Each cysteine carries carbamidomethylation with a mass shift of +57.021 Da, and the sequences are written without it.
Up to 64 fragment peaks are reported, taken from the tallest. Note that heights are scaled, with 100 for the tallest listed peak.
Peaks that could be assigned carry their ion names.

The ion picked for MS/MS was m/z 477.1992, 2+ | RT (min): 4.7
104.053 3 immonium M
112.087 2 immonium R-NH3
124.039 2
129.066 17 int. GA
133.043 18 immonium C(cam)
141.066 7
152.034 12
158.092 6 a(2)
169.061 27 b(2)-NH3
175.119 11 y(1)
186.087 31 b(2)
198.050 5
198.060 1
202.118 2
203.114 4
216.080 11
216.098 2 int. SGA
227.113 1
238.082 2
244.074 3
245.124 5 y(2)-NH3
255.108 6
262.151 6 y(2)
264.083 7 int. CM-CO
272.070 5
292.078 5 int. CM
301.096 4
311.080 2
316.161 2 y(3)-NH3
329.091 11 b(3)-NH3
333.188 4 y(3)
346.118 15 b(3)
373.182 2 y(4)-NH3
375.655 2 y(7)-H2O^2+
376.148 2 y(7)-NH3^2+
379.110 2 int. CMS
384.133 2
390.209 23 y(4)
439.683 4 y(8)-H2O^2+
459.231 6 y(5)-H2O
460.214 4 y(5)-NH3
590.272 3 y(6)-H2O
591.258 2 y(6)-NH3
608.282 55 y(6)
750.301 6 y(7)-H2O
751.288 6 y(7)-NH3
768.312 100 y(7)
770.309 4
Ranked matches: {"GQCMSGASR": "99%"}
Calculated mass: 952.3855 Da | Explained intensity: 84% | Backbone bonds with an ion: 6 of 8 | Protein match: A-kinase anchor protein 8-like (AKAP8L, Q9ULX6) | Location: 209-217 | Taxon: Homo sapiens

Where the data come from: The material is from Homo sapiens. Sample details: strain: HEK293; material: cells; extract: total proteome; method: SILAC labelling; fraction: 10. The digest was prepared with trypsin. Fragmentation method: HCD.